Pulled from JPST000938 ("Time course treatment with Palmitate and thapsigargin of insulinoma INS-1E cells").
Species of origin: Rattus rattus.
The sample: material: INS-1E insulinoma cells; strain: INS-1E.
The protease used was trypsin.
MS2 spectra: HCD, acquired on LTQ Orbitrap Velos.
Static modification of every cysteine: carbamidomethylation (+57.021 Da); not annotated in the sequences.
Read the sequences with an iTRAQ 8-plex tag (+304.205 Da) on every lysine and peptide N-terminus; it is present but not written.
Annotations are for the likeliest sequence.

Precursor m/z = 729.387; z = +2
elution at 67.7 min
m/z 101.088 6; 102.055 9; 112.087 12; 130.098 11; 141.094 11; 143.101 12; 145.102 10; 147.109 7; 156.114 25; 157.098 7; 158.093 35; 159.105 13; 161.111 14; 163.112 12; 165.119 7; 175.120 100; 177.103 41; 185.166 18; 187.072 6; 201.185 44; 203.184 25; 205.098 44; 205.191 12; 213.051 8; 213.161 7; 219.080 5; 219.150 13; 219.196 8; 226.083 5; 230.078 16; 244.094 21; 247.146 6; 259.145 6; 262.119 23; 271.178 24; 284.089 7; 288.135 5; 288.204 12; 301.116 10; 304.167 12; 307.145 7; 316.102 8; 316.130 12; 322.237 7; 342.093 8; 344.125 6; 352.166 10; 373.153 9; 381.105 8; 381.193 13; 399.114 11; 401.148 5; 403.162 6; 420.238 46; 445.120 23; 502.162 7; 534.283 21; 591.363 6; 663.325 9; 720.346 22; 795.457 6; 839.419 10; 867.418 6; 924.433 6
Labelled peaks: 175.120 is y1 +R | 288.204 is y2 +L | 591.363 is y5 +GFV | 795.457 is y7 +GF | 420.238 is b1 +D | 534.283 is b2 +N | 663.325 is b3 +E | 720.346 is b4 +G | 867.418 is b5 +F | 924.433 is b6 +G | 158.093 is y1-NH3 | 271.178 is y2-NH3 | 839.419 is a5 | 262.119 is internal GFG | 301.116 is internal NEG | 304.167 is internal GFV | 352.166 is internal FGF | 102.055 is immonium E | 112.087 is immonium R-NH3
Peptide: DNEGFGFVLR (confident, 99%)
Molecular formula: C59[13C]7H100N17[15N]O19
Matched intensity: 40%
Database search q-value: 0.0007
Source protein: SH3 and multiple ankyrin repeat domains protein 2 (Shank2, Q9QX74)
Location: 255-264
Precursor neutral mass: 1456.759 Da